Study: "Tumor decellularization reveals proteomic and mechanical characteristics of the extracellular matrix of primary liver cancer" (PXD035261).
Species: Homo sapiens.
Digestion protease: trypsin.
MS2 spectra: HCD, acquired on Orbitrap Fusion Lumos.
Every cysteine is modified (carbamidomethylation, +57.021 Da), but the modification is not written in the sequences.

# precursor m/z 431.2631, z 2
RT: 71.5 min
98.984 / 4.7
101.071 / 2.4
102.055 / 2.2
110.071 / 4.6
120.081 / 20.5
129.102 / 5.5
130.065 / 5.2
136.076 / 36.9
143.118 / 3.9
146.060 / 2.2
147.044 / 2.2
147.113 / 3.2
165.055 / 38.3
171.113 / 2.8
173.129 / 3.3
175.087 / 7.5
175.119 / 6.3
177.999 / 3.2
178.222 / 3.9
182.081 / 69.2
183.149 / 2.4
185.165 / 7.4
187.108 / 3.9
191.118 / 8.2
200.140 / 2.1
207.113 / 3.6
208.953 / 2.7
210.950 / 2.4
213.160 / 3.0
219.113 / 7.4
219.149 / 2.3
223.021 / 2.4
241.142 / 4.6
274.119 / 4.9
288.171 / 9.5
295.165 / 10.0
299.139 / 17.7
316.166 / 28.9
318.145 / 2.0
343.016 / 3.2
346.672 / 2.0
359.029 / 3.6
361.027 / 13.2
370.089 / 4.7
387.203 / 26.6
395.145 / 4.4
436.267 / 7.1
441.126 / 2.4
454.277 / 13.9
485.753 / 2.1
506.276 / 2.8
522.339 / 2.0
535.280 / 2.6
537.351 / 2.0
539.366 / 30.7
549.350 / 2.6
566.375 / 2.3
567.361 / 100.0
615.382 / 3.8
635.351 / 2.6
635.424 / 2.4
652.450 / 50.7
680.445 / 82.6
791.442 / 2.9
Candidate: RPLSLLY [70%]
Observed mass: 860.512 Da
Peak labels: b5 at 567.361, b6 at 680.445, y1 at 182.081, a6 at 652.450, immonium Y at 136.076, a5 at 539.366, b4 at 454.277, y2 at 295.165, b4-18 at 436.267, b5-18 at 549.350